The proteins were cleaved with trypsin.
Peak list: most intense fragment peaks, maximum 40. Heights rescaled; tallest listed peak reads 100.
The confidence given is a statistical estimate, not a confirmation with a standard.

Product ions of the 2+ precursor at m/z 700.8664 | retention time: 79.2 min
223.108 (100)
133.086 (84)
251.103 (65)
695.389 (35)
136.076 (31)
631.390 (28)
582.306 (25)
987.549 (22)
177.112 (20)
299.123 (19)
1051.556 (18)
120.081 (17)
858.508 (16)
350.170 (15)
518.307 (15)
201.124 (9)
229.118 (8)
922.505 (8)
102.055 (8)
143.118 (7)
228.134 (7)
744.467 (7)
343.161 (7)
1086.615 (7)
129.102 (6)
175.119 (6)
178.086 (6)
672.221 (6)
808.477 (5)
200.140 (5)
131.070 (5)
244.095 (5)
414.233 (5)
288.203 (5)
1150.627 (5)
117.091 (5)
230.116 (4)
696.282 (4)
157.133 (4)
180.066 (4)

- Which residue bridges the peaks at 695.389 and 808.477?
  The observed gap, 113.088, agrees with the residue mass of leucine or isoleucine (L/I), 113.084.

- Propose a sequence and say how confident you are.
  SYVENILFM[Oxidation]LR
ID confidence: 99%

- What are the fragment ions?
  y1 (175.119), y2 (288.203), y4 (582.306), y5 (695.389), y6 (808.477), y8 (1051.556), y9 (1150.627), b2 (251.103), b3 (350.170), y4-CH4SO (518.307), y5-CH4SO (631.390), a2 (223.108), internal NI-CO (200.140), internal VE-CO (201.124), internal NI (228.134), internal VE (229.118), internal EN (244.095), internal VEN (343.161), imm(E) (102.055), imm(F) (120.081), imm(Y) (136.076)

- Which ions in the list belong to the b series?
  b2 and b3.

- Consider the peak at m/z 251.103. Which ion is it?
  m/z: 251.103 | Ion: b2 | Description: the first 2 residues (SY), charge 1+

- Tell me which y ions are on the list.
  y1, y2, y4, y5, y6, y8 and y9.

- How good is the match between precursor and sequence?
  Error +0.9 ppm vs. calculated m/z 700.8658.